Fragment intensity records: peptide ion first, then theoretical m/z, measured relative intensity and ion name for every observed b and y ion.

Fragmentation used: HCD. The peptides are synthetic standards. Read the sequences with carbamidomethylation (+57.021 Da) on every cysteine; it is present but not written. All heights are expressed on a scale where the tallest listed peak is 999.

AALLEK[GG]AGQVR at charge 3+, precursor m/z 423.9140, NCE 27
143.081 <380> <b2>
175.119 <140> <y1>
230.137 <20> <y4^2+>
256.166 <260> <b3>
274.187 <110> <y2>
369.250 <40> <b4>
386.725 <310> <y6^2+>
402.246 <100> <y3>
451.246 <280> <y7^2+>
459.267 <829> <y4>
507.788 <729> <y8^2+>
530.305 <999> <y5>
564.330 <400> <y9^2+>
599.849 <90> <y10^2+>
740.430 <40> <b6>
772.442 <370> <y6>
901.485 <440> <y7>
1014.569 <70> <y8>

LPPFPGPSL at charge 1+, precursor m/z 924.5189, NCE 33
211.144 <120> <b2>
219.134 <10> <y2>
308.197 <100> <b3>
316.187 <230> <y3>
373.208 <120> <y4>
455.265 <80> <b4>
470.261 <999> <y5>
552.318 <20> <b5>
609.340 <30> <b6>
617.329 <80> <y6>
714.382 <60> <y7>
793.424 <20> <b8>
811.435 <689> <y8>

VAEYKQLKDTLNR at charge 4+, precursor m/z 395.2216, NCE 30
171.113 <150> <b2>
175.119 <180> <y1>
289.162 <330> <y2>
300.155 <30> <b3>
372.556 <10> <y9^3+>
373.711 <130> <y6^2+>
402.246 <270> <y3>
426.910 <210> <y10^3+>
430.253 <80> <y7^2+>
469.925 <60> <y11^3+>
493.604 <609> <y12^3+>
494.283 <320> <y8^2+>
503.294 <619> <y4>
558.330 <420> <y9^2+>
618.321 <999> <y5>
639.862 <739> <y10^2+>
704.383 <160> <y11^2+>
746.416 <240> <y6>
859.500 <170> <y7>
987.558 <120> <y8>

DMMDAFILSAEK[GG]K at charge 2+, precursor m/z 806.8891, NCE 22
147.113 <180> <y1>
247.075 <350> <b2>
378.115 <130> <b3>
389.251 <120> <y2>
493.142 <210> <b4>
518.293 <240> <y3>
564.179 <340> <b5>
589.330 <350> <y4>
676.362 <759> <y5>
683.855 <320> <y11^2+>
711.248 <539> <b6>
789.446 <999> <y6>
824.332 <490> <b7>
902.531 <759> <y7>
937.416 <320> <b8>
1024.448 <120> <b9>
1049.599 <659> <y8>
1120.636 <270> <y9>
1235.663 <340> <y10>
1366.703 <150> <y11>
1466.665 <160> <b12>

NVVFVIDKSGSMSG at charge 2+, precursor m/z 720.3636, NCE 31
163.071 <140> <y2>
214.119 <999> <b2>
294.112 <40> <y3>
313.187 <799> <b3>
460.255 <300> <b4>
525.197 <30> <y6>
559.324 <90> <b5>
653.292 <180> <y7>
672.408 <50> <b6>
768.319 <340> <y8>
881.403 <549> <y9>
980.472 <380> <y10>
1059.583 <20> <b10>
1127.540 <529> <y11>
1146.615 <60> <b11>
1226.609 <270> <y12>

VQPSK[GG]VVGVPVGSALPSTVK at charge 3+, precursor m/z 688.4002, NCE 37
147.113 <70> <y1>
228.134 <440> <b2>
246.181 <40> <y2>
325.187 <10> <b3>
347.229 <60> <y3>
412.219 <110> <b4>
434.261 <30> <y4>
528.308 <130> <y11^2+>
531.314 <999> <y5>
644.398 <160> <y6>
715.435 <90> <y7>
802.467 <110> <y8>
859.488 <619> <y9>
909.515 <60> <b8>
958.557 <160> <y10>
1008.584 <20> <b9>
1055.609 <460> <y11>
1154.678 <20> <y12>
1211.699 <90> <y13>
1310.768 <50> <y14>
1409.836 <30> <y15>

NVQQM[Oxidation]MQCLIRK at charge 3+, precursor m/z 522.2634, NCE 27
147.113 <40> <y1>
214.119 <200> <b2>
303.214 <50> <y2>
342.177 <30> <b3>
416.298 <30> <y3>
474.760 <40> <y7^2+>
529.382 <30> <y4>
548.277 <90> <y8^2+>
612.307 <280> <y9^2+>
676.336 <999> <y10^2+>
689.413 <80> <y5>
725.870 <70> <y11^2+>
817.471 <30> <y6>
948.512 <30> <y7>
1095.547 <30> <y8>